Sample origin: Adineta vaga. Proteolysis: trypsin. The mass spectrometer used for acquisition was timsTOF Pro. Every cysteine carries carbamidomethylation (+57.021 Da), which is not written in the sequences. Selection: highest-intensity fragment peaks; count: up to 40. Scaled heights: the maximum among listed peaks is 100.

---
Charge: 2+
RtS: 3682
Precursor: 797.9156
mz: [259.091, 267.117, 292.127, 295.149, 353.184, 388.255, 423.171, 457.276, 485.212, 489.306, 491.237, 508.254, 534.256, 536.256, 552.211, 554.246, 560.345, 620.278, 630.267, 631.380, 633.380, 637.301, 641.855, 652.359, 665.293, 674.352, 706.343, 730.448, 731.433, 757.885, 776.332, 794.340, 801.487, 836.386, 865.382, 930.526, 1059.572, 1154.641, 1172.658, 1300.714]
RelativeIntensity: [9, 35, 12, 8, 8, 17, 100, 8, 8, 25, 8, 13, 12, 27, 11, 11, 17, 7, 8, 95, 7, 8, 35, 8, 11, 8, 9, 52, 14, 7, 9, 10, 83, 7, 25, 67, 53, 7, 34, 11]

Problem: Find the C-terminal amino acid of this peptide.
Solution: K, that is, lysine.

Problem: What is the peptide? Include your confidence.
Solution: {"MYQLEEAVAATQIK": 0.99}

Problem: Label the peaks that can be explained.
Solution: 259.091 -> int(EE), 267.117 -> a2, 388.255 -> y3, 423.171 -> b3, 489.306 -> y4, 534.256 -> int(YQLE), 536.256 -> b4, 560.345 -> y5, 631.380 -> y6, 637.301 -> a5, 641.855 -> y12-H2O^2, 665.293 -> b5, 730.448 -> y7, 776.332 -> b6-H2O, 794.340 -> b6, 801.487 -> y8, 865.382 -> b7, 930.526 -> y9, 1059.572 -> y10, 1154.641 -> y11-H2O, 1172.658 -> y11, 1300.714 -> y12

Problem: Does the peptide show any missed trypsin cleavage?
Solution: No, none.